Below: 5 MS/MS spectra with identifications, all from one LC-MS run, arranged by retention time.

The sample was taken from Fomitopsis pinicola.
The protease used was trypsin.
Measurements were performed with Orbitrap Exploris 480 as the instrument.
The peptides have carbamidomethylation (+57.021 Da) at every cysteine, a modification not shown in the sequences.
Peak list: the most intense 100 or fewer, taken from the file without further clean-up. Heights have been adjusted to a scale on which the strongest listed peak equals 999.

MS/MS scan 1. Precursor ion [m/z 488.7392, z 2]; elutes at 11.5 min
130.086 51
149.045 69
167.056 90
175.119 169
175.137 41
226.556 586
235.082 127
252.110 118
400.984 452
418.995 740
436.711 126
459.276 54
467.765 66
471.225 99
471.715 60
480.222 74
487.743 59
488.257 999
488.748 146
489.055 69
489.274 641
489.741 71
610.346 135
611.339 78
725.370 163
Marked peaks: y1 (175.119) | y7 (725.370) | y6 (610.346) | b2-NH3 (235.082) | b2 (252.110) | p-NH3++ (480.222)
Candidates, best first: {"NHDGHVAAR": 0.90}
Chemical formula: C39H61N17O13; Theoretical neutral mass: 975.4635 Da; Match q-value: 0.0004; Residues the ladder does not order: N1-H2, G4-A8

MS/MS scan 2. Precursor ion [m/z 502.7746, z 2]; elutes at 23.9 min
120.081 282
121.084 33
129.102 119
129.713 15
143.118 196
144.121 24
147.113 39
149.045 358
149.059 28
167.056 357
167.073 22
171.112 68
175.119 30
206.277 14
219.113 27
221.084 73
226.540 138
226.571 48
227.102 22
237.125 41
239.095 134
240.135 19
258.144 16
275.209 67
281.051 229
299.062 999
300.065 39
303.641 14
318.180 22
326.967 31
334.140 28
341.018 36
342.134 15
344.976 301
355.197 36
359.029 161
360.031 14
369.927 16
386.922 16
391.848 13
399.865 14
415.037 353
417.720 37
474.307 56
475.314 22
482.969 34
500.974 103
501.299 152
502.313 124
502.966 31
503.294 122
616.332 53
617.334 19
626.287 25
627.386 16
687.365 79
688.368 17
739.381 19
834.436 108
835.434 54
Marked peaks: F immonium (120.081) | a2 (143.118) | y1-H2O (129.102) | y7 (834.436) | y6 (687.365) | b2 (171.112) | y2 (275.209) | y7 isotope (835.434) | y5 (616.332) | y1 (147.113) | y7++ (417.720) | F immonium isotope (121.084) | a2 isotope (144.121) | b3 (318.180) | y5 isotope (617.334) | y6 isotope (688.368)
Candidates, best first: {"GLFADPEKK": 0.99}
Chemical formula: C46H73N11O14; Theoretical neutral mass: 1003.5338 Da; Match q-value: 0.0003; Residues the ladder does not order: G1-L2, D5-E7

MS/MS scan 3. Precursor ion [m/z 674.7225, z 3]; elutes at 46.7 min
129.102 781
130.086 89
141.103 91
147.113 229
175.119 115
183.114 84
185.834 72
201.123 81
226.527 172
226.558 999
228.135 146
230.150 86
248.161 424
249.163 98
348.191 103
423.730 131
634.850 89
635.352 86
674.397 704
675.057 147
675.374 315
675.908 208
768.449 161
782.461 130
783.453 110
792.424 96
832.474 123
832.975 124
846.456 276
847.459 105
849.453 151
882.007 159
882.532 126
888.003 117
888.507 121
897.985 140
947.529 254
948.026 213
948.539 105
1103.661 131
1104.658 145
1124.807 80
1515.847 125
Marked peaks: y1-H2O (129.102) | y2 (248.161) | y18++ (947.529) | y1 (147.113) | y18++ isotope (948.026) | y15++ (768.449) | y17++ (882.007) | y16++ isotope (832.975) | y16++ (832.474) | b17++ isotope (888.507) | b17++ (888.003) | y2 isotope (249.163) | y1-NH3 (130.086) | y2-H2O (230.150)
Candidates, best first: {"KMVQANPGIRPVAIALDTK": 0.90}
Chemical formula: C89H156N26O25S; Theoretical neutral mass: 2021.1456 Da; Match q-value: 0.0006; Residues the ladder does not order: A5-D17

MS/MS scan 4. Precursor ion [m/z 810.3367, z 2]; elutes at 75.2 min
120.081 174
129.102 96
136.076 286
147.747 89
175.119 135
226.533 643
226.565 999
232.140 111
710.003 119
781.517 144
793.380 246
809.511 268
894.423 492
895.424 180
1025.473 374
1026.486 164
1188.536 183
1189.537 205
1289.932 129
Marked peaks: y8 (894.423) | y9 (1025.473) | Y immonium (136.076) | y7 (793.380) | y10 isotope (1189.537) | y10 (1188.536) | y8 isotope (895.424) | F immonium (120.081) | y1 (175.119) | y2 (232.140)
Candidates, best first: {"DSNDYMTDELGFGR": 0.90}
Chemical formula: C67H98N18O27S; Theoretical neutral mass: 1618.6570 Da; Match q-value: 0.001; Residues the ladder does not order: D1-D4, D8-F12

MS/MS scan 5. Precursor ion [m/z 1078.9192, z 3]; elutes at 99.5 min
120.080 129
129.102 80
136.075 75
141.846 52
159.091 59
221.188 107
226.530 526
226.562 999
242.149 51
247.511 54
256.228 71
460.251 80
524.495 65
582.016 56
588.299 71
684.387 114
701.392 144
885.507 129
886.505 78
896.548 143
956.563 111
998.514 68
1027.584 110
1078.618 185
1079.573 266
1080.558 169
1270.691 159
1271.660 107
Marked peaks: y13 (1270.691) | y7 (701.392) | b9 (896.548) | y9 (885.507) | b7 (684.387) | y10 (956.563) | y11 (1027.584) | y1-H2O (129.102) | y5 (460.251) | y9 isotope (886.505) | y6 (588.299) | AGL internal (242.149)
Candidates, best first: {"VAGLITEVLPAQTIVDNMVNEAAAIIQGNAAK": 0.90}
Chemical formula: C141H240N38O46S; Theoretical neutral mass: 3233.7330 Da; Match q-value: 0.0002; Residues the ladder does not order: V1-E7, V8-L9, P10-V19, N20-E21, A24-I25, G28-K32